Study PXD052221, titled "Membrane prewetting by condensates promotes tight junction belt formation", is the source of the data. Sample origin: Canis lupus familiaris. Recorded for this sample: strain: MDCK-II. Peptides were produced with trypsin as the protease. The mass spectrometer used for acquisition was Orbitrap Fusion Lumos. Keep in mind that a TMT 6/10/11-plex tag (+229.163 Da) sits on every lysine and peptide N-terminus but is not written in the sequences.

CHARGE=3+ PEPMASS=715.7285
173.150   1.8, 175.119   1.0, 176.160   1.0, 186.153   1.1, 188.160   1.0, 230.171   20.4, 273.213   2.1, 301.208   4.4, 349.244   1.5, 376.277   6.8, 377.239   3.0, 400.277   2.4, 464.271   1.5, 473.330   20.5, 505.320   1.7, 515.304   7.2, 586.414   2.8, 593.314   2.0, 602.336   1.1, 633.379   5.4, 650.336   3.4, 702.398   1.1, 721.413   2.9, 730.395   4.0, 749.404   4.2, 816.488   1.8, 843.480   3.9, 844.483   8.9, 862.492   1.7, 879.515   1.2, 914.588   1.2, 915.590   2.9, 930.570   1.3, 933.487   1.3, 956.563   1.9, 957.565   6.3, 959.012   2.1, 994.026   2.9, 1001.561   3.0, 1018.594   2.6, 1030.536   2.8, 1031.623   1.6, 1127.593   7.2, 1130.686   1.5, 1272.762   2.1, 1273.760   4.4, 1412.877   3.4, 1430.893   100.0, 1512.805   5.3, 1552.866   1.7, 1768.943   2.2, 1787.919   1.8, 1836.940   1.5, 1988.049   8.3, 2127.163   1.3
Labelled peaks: y1+ = 376.277; y2+ = 505.320; y3+ = 633.379; y6+ = 933.487; y7+ = 1030.536; y8+ = 1127.593; y12+ = 1552.866; y14+ = 1768.943; b1+ = 377.239; b2+ = 464.271; b3+ = 593.314; b4+ = 650.336; b5+ = 749.404; b6+ = 862.492; b7+ = 1018.594; b12+ = 1512.805; y4-H2O+ = 730.395; b6-H2O+ = 844.483; b7-NH3+ = 1001.561; a1+ = 349.244; a5+ = 721.413; intact tag = 230.171
Best hit: FSEGVLRPPGQDQEK
Confidence in the match: 0.99
Mods: only the fixed ones
Elemental formula: C89[13C]8H155N23[15N]2O29
Calculated monoisotopic mass: 2144.1632 Da
Precursor mass error: +0.2 ppm
Cleavages seen: 12 of 14
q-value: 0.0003
Precursor neutral mass: 2144.164 Da